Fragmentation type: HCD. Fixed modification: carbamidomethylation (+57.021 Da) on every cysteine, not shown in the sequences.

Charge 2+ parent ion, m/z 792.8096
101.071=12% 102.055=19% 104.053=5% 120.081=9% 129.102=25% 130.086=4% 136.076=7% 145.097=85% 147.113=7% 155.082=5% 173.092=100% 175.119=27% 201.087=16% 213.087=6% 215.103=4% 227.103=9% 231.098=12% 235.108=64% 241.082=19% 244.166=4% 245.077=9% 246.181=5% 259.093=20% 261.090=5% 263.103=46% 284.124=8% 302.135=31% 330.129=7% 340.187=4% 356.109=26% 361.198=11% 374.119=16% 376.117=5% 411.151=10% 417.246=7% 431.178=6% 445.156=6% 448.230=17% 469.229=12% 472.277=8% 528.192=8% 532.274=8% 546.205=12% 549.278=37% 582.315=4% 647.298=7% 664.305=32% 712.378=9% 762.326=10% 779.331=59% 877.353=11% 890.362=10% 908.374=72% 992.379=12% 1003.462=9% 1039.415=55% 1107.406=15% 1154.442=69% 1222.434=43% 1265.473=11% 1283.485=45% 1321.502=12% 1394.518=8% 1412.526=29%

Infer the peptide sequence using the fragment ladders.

Neutral mass 1583.605 Da (precursor m/z 792.8096, 2+).

Starting from water plus a proton (19.018), the y series reads from the C-terminus:
y1 175.119: +156.101 = R
y2 361.198: +186.079 = W
y3 448.230: +87.032 = S
y4 549.278: +101.048 = T
y5 664.305: +115.027 = D
y6 779.331: +115.026 = D
y7 908.374: +129.043 = E
y8 1039.415: +131.041 = M
y9 1154.442: +115.027 = D
y10 1283.485: +129.043 = E
y11 1412.526: +129.041 = E
Final y -> MH+: 172.09 = a gap consistent with A + T

b-ion ladder, read starting at the N-terminus, from a single proton (1.007):
b2 173.092: +172.085 = a gap consistent with A + T
b3 302.135: +129.043 = E
b4 431.178: +129.043 = E
b5 546.205: +115.027 = D

These singly charged ions give only part of the sequence: [172.085]EEDMEDDTSWR.

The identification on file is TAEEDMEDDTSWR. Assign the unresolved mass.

- TA: calculated 172.085, observed 172.085
Whole peptide: calculated 1583.605 Da, measured 1583.605.

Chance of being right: 0.99
Peak annotations:
mz,ion
173.09,b2+
145.10,a2+
908.37,y7+
1154.44,y9+
779.33,y6+
1039.42,y8+
1283.49,y10+
549.28,y4+
664.31,y5+
302.14,b3+
1412.53,y11+
175.12,y1+
356.11,internal EED-H2O
259.09,internal EE
102.06,immonium E
241.08,internal EE-H2O
448.23,y3+
201.09,internal AE
374.12,internal EED
231.10,internal EE-CO
546.21,b5+
361.20,y2+
1265.47,y10-H2O+
890.36,y7-H2O+
245.08,internal ED
1394.52,y11-H2O+
528.19,b5-H2O+
284.12,b3-H2O+
330.13,internal AEE
431.18,b4+
445.16,internal AEED
155.08,b2-H2O+
104.05,immonium M
261.09,internal ME
376.12,internal EDM